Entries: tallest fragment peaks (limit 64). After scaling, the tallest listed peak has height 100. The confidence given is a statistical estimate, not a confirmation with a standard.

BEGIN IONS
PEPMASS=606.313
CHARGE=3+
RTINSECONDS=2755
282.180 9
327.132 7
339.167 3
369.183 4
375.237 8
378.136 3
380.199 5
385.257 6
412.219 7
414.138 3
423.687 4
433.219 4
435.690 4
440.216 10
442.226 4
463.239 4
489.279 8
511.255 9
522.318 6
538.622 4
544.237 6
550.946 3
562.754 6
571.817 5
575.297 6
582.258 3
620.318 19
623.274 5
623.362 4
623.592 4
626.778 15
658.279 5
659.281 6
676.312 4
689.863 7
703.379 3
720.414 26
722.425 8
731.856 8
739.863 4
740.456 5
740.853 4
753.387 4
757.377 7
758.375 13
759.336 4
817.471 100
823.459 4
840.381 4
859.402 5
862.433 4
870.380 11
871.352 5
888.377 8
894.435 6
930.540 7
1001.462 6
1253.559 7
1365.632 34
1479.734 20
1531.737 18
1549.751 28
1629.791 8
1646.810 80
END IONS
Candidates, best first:
1. GIPALIENDHHMNSIR [0.99]
PTMs: none; Explained intensity: 37%; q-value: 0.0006; Source protein: Glycogen debranching enzyme (AGL, P35573); Protein positions: 270-285; Taxon: Homo sapiens; Precursor neutral mass: 1815.917 Da; Stretches of unproven order: G1-I2, E7-D9, S14-R16
Fragment assignments:
| m/z | ion |
|---|---|
| 375.24 | y3 |
| 489.28 | y4 |
| 620.32 | y5 |
| 757.38 | y6 |
| 894.44 | y7 |
| 626.78 | y10²⁺ |
| 1365.63 | y11 |
| 739.86 | y12²⁺ |
| 1549.75 | y13 |
| 1646.81 | y14 |
| 1531.74 | y13-H2O |
| 1629.79 | y14-NH3 |
| 282.18 | int. IPA |

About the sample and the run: Organism(s): Homo sapiens. Experimental condition: material: cerebral cortex; clinical group: chronic traumatic encephalopathy; extract: sarkosyl-insoluble fraction. Proteins were subjected to digestion with trypsin. Note that the instrument was timsTOF Pro.